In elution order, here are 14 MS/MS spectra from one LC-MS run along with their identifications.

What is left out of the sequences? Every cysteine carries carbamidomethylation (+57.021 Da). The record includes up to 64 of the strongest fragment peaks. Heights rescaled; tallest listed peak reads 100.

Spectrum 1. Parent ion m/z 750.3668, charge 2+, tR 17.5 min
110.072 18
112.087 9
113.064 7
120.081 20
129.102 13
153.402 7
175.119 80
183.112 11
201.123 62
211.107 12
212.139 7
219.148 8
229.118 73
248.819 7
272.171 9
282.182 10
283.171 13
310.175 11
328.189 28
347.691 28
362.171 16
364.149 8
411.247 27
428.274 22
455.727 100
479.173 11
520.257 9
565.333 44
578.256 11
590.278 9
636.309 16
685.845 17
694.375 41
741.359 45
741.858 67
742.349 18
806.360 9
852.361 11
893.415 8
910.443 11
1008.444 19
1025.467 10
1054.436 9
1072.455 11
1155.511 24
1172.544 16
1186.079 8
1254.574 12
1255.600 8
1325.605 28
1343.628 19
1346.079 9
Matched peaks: 175.119 -> y1 +R | 428.274 -> y3 +PR | 565.333 -> y4 +H | 694.375 -> y5 +E | 910.443 -> y7 +TD | 455.727 -> y7 2+ | 1025.467 -> y8 +D | 1172.544 -> y9 +F | 636.309 -> y10 2+ +V | 685.845 -> y11 2+ +V | 229.118 -> b2 +EV | 328.189 -> b3 +V | 590.278 -> b5 +FD | 806.360 -> b7 +TD | 1072.455 -> b9 +EH | 1325.605 -> b11 +PR | 411.247 -> y3-NH3 | 893.415 -> y7-NH3 | 1008.444 -> y8-NH3 | 1155.511 -> y9-NH3 | 578.256 -> y9-NH3 2+ | 1254.574 -> y10-NH3 | 211.107 -> b2-H2O | 310.175 -> b3-H2O | 1054.436 -> b9-H2O | 201.123 -> a2 | 741.359 -> precursor-H2O 2+ | 741.858 -> precursor-NH3 2+ | 362.171 -> VFD internal | 364.149 -> FDT internal | 479.173 -> FDTD internal | 110.072 -> immonium H | 112.087 -> immonium R-NH3 | 120.081 -> immonium F
Top hit: EVVFDTDEHPRR
Reliability: 0.99
Precursor error: +1.7 ppm | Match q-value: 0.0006 | From protein: Acetyl-CoA acetyltransferase (HMP0721_1667, E6MHW2) | Position in protein: 216-227 | Precursor neutral mass: 1498.719 Da

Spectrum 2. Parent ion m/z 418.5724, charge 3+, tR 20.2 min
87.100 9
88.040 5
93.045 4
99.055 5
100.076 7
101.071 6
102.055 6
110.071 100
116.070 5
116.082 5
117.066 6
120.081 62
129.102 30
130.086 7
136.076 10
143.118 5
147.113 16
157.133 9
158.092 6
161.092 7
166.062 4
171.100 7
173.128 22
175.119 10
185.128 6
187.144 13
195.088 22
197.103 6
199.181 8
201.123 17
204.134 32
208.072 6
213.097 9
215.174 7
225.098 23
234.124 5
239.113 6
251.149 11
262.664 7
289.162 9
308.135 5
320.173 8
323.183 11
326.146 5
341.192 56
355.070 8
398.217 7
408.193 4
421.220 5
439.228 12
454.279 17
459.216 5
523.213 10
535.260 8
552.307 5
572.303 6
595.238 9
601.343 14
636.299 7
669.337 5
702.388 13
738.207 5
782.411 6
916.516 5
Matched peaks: 147.113 -> y1 +K | 204.134 -> y2 +G | 341.192 -> y3 +H | 171.100 -> y3 2+ | 454.279 -> y4 +I | 601.343 -> y5 +F | 702.388 -> y6 +T | 916.516 -> y8 +TI | 201.123 -> b2 +LS | 439.228 -> b4 +HT | 552.307 -> b5 +I | 129.102 -> y1-H2O | 130.086 -> y1-NH3 | 323.183 -> y3-H2O | 320.173 -> b3-H2O | 421.220 -> b4-H2O | 782.411 -> b7-H2O | 173.128 -> a2 | 195.088 -> HG internal | 197.103 -> SH-CO internal | 225.098 -> SH internal | 239.113 -> HT internal | 251.149 -> IH internal | 308.135 -> SHT-H2O internal | 326.146 -> SHT internal | 398.217 -> FIH internal | 110.071 -> immonium H | 120.081 -> immonium F
Top hit: LSHTITFIHGK
Reliability: 0.99
Precursor error: +2.0 ppm | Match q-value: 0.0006 | From protein: Pyridine nucleotide-disulfide oxidoreductase (HMP0721_2297, E6MJW2) | Position in protein: 211-221 | Precursor neutral mass: 1252.695 Da

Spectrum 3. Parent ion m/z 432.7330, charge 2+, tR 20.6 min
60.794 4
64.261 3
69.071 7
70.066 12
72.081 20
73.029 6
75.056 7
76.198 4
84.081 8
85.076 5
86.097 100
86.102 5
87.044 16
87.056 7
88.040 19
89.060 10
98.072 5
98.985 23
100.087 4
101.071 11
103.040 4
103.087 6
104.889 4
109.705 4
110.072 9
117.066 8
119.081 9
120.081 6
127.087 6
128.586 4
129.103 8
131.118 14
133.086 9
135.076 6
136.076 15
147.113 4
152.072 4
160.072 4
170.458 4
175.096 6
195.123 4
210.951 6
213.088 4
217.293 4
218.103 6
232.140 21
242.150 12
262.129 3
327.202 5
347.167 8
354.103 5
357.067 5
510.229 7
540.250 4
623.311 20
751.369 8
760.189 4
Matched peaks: 232.140 -> y2 +GR | 347.167 -> y3 +D | 510.229 -> y4 +Y | 623.311 -> y5 +L | 751.369 -> y6 +Q | 242.150 -> b2 +IQ | 86.097 -> immonium L/I | 88.040 -> immonium D | 101.071 -> immonium Q | 136.076 -> immonium Y
Top hit: IQLYDGR
Reliability: 0.98
Precursor error: +1.5 ppm | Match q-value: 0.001 | From protein: DNA-directed RNA polymerase subunit beta (rpoB, E6MHM9) | Position in protein: 1039-1045 | Precursor neutral mass: 863.451 Da

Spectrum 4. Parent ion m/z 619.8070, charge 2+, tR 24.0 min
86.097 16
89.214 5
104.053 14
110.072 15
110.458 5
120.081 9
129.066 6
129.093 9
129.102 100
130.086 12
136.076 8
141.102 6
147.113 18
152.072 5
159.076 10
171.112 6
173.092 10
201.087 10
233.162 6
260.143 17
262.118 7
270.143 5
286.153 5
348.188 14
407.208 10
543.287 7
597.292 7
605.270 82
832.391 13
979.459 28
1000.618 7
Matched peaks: 147.113 -> y1 +K | 348.188 -> y4 +GSG | 605.270 -> y6 +PC | 832.391 -> y8 +NI | 979.459 -> y9 +F | 260.143 -> b2 +MK | 407.208 -> b3 +F | 129.102 -> y1-H2O | 130.086 -> y1-NH3 | 262.118 -> FN internal | 86.097 -> immonium L/I | 104.053 -> immonium M | 120.081 -> immonium F
Top hit: MKFNIPCGSGK
Reliability: 0.99
Precursor error: +3.8 ppm | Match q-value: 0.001 | From protein: Uncharacterized protein (HMP0721_1535, E6MHQ0) | Position in protein: 1-11 | Precursor neutral mass: 1237.599 Da

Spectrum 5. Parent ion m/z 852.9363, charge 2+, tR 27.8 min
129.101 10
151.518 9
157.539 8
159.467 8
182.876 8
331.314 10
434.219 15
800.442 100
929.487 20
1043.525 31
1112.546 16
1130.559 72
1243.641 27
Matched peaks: 434.219 -> y3 +VCR | 800.442 -> y7 | 929.487 -> y8 +E | 1043.525 -> y9 +N | 1130.559 -> y10 +S | 1243.641 -> y11 +L | 1112.546 -> y10-H2O
Top hit: VSSSTLSNEPVAVVCR
Reliability: 0.90
Precursor error: +4.0 ppm | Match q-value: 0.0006 | From protein: ABC transporter, substrate-binding protein, family 3 (HMP0721_2331, E6MJZ6) | Position in protein: 210-225 | Precursor neutral mass: 1703.858 Da

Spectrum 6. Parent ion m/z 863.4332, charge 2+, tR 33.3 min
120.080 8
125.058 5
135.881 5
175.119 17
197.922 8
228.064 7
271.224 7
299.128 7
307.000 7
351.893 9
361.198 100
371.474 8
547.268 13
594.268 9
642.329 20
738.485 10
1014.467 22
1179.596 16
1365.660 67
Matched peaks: 175.119 -> y1 +R | 361.198 -> y2 +W | 547.268 -> y4 +AD | 1014.467 -> y9 | 642.329 -> y11 2+ +LR | 1179.596 -> b11 | 1365.660 -> b13 +AD
Top hit: VLDDLRPSAPDADWR
Reliability: 0.90
Precursor error: +2.1 ppm | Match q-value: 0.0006 | From protein: Flavodoxin (HMP0721_2385, E6MK49) | Position in protein: 122-136 | Precursor neutral mass: 1724.852 Da

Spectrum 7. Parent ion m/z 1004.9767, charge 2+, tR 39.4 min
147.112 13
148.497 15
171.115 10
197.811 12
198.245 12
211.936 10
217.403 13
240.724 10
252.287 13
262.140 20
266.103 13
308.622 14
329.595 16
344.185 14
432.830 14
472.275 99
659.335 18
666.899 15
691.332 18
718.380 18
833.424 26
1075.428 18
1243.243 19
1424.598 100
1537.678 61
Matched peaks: 147.112 -> y1 +K | 262.140 -> y2 +D | 472.275 -> y4 +PL | 718.380 -> b6 | 833.424 -> b7 +D | 1424.598 -> b12 | 1537.678 -> b13 +I
Top hit: AFRETIDACMNDIPLDK
Reliability: 0.90
Precursor error: -0.3 ppm | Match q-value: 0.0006 | From protein: Ribulose bisphosphate carboxylase large chain, catalytic domain protein (HMP0721_0955, E6MG22) | Position in protein: 402-418 | Precursor neutral mass: 2007.939 Da

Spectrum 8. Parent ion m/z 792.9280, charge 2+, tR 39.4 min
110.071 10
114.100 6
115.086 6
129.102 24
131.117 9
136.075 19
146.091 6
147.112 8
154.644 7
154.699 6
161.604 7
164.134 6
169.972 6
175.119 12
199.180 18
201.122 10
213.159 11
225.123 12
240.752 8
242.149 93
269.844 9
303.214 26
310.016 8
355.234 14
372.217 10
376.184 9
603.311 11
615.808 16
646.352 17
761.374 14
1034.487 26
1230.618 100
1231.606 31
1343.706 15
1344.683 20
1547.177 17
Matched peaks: 175.119 -> y1 +R | 303.214 -> y2 +K | 646.352 -> y5 +VED | 761.374 -> y6 +D | 1034.487 -> y8 +CI | 1230.618 -> y10 +PV | 615.808 -> y10 2+ | 1343.706 -> y11 +L | 242.149 -> b2 +LQ | 355.234 -> b3 +L | 225.123 -> b2-NH3
Top hit: LQLPVCIDVEDKR
Reliability: 0.99
Precursor error: +4.6 ppm | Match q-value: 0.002 | From protein: Glycosyl hydrolase family 25 (HMP0721_0693, E6MFB0) | Position in protein: 678-690 | Precursor neutral mass: 1583.841 Da

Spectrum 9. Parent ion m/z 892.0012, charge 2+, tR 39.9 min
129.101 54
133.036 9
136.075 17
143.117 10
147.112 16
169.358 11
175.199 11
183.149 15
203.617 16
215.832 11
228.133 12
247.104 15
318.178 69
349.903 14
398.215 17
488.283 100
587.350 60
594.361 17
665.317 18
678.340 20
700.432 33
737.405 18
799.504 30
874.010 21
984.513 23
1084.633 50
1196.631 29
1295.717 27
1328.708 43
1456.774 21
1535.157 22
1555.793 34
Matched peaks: 147.112 -> y1 +K | 318.178 -> y4 +GGG | 488.283 -> y6 +GI | 587.350 -> y7 +V | 700.432 -> y8 +I | 799.504 -> y9 +V | 1084.633 -> y12 +GLD | 1328.708 -> y14 +DE | 1456.774 -> y15 +Q | 984.513 -> b9 | 1196.631 -> b11 +VI | 1295.717 -> b12 +V | 129.101 -> y1-H2O | 228.133 -> VQ internal
Top hit: KVVQDEGLDVIVGIGGGK
Reliability: 0.99
Precursor error: -0.5 ppm | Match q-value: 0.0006 | From protein: Glycerol dehydrogenase (HMP0721_1095, E6MGG2) | Position in protein: 78-95 | Precursor neutral mass: 1781.988 Da

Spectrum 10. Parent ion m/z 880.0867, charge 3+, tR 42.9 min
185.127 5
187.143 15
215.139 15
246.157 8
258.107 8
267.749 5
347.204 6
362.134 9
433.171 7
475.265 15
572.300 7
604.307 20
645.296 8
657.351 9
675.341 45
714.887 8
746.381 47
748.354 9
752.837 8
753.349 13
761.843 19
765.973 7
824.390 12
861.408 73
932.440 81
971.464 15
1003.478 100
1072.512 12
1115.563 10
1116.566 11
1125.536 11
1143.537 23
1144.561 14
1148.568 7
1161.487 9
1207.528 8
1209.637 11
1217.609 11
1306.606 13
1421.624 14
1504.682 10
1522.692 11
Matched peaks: 246.157 -> y2 +AR | 347.204 -> y3 +T | 475.265 -> y4 +Q | 604.307 -> y5 +E | 675.341 -> y6 +A | 746.381 -> y7 +A | 861.408 -> y8 +D | 932.440 -> y9 +A | 1003.478 -> y10 +A | 1116.566 -> y11 +L | 1217.609 -> y12 +T | 748.354 -> y14 2+ +YD | 215.139 -> b2 +TL | 753.349 -> b7 | 824.390 -> b8 +A | 971.464 -> b9 +F | 1072.512 -> b10 +T | 1143.537 -> b11 +A | 1306.606 -> b12 +Y | 1421.624 -> b13 +D | 1522.692 -> b14 +T | 761.843 -> b14 2+ | 1125.536 -> b11-H2O | 645.296 -> b12-NH3 2+ | 1504.682 -> b14-H2O | 752.837 -> b14-H2O 2+ | 187.143 -> a2 | 185.127 -> LA internal | 258.107 -> EQ internal
Top hit: TLTDQGHAFTAYDTLAADAAEQTAR
Reliability: 0.99
Precursor error: +2.9 ppm | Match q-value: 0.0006 | From protein: 4-phosphoerythronate dehydrogenase (pdxB, E6MDT0) | Position in protein: 22-46 | Precursor neutral mass: 2637.238 Da

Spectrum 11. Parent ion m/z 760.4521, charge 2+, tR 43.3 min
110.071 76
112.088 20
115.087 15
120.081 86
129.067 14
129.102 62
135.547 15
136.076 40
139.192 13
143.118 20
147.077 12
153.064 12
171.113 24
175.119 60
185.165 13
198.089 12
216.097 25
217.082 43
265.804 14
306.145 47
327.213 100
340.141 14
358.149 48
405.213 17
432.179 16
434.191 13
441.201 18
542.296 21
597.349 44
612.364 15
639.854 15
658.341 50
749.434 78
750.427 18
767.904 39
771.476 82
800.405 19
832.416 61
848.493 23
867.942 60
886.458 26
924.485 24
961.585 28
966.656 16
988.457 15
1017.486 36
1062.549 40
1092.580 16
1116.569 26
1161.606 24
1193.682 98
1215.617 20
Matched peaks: 175.119 -> y1 +R | 771.476 -> y7 | 1193.682 -> y11 | 597.349 -> y11 2+ | 171.113 -> b2 +GI | 327.213 -> b3 +R | 749.434 -> b7 | 848.493 -> b8 +V | 961.585 -> b9 +L | 542.296 -> y5-NH3 | 143.118 -> a2 | 112.088 -> immonium R-NH3
Top hit: GIRPPIDVLPSLSR
Reliability: 0.90
Precursor error: +0.9 ppm | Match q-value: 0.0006 | From protein: V-type ATP synthase beta chain (atpB, E6MFQ1) | Position in protein: 337-350 | Precursor neutral mass: 1518.890 Da

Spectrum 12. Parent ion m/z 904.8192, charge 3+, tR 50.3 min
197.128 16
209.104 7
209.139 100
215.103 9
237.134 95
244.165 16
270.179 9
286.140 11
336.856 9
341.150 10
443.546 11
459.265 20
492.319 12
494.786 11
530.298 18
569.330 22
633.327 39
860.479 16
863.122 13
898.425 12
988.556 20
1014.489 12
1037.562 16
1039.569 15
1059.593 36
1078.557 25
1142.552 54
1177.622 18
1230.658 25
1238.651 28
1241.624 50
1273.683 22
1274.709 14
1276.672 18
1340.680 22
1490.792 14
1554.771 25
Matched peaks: 633.327 -> y5 | 1142.552 -> y10 | 1241.624 -> y11 +V | 1340.680 -> y12 +V | 1554.771 -> y14 +DV | 1238.651 -> y24 2+ | 237.134 -> b2 +HV | 459.265 -> b9 2+ | 988.556 -> b10 +A | 494.786 -> b10 2+ | 1059.593 -> b11 +A | 530.298 -> b11 2+ | 1273.683 -> b13 +VD | 569.330 -> y5-CH4SO | 1078.557 -> y10-CH4SO | 1177.622 -> y11-CH4SO | 1490.792 -> y14-CH4SO | 209.139 -> a2 | 197.128 -> VP internal | 215.103 -> VD internal | 286.140 -> AVD internal
Top hit: HVPVITVNGAAVDVVVGSVEHPM(+15.99)LEK
Reliability: 0.90
Precursor error: +1.5 ppm | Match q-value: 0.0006 | From protein: Putative superoxide reductase (HMP0721_1220, E6MGT7) | Position in protein: 46-71 | Precursor neutral mass: 2711.436 Da

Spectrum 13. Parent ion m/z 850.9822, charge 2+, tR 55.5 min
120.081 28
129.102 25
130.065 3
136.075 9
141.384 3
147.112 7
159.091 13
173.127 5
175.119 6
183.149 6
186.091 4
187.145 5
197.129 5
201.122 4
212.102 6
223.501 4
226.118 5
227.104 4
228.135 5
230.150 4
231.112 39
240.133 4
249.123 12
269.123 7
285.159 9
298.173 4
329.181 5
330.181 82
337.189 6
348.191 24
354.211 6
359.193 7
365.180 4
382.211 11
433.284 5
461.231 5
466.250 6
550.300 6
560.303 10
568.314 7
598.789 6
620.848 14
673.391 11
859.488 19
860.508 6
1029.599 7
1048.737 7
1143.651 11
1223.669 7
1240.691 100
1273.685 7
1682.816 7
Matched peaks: 147.112 -> y1 +K | 461.231 -> y4 +NEA | 560.303 -> y5 +V | 673.391 -> y6 +I | 859.488 -> y8 +SV | 1029.599 -> y10 +GI | 1240.691 -> y12 +PN | 620.848 -> y12 2+ | 249.123 -> b2 +FT | 348.191 -> b3 +V | 129.102 -> y1-H2O | 201.122 -> y2-NH3 | 329.181 -> y3-H2O | 1223.669 -> y12-NH3 | 231.112 -> b2-H2O | 330.181 -> b3-H2O | 212.102 -> PN internal | 269.123 -> PNG internal | 382.211 -> IPNG internal | 120.081 -> immonium F
Top hit: FTVIPNGISVIVNEAK
Reliability: 0.99
Precursor error: -0.6 ppm | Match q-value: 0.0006 | From protein: Uncharacterized protein (HMP0721_1535, E6MHQ0) | Position in protein: 411-426 | Precursor neutral mass: 1699.950 Da

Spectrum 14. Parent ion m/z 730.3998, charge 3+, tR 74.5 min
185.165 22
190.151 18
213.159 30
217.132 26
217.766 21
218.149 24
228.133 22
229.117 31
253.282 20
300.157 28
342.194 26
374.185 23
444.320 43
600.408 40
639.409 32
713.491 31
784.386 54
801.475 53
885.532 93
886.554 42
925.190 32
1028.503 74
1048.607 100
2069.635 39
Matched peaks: 218.149 -> y2 +AK | 444.320 -> y4 +LL | 600.408 -> y6 +GV | 713.491 -> y7 +I | 885.532 -> y9 +GD | 1048.607 -> y10 +Y | 228.133 -> b2 +LN | 784.386 -> b8 | 1028.503 -> b10 +PF | 185.165 -> VL-CO internal | 213.159 -> VL internal | 229.117 -> LD internal | 300.157 -> ALD internal
Top hit: LNAGEALDPFLYGDIGVLLAK
Reliability: 0.90
Precursor error: -0.2 ppm | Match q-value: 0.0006 | From protein: Ethanolamine utilization protein EutA (HMP0721_1635, E6MIA2) | Position in protein: 279-299 | Precursor neutral mass: 2188.178 Da

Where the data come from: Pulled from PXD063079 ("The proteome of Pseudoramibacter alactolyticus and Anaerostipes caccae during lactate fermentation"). Species in the dataset: Anaerostipes caccae and Pseudoramibacter alactolyticus. The sample: material: cells; time: mid-exponential phase. Enzyme: trypsin. Instrument = Q Exactive; fragmentation = HCD.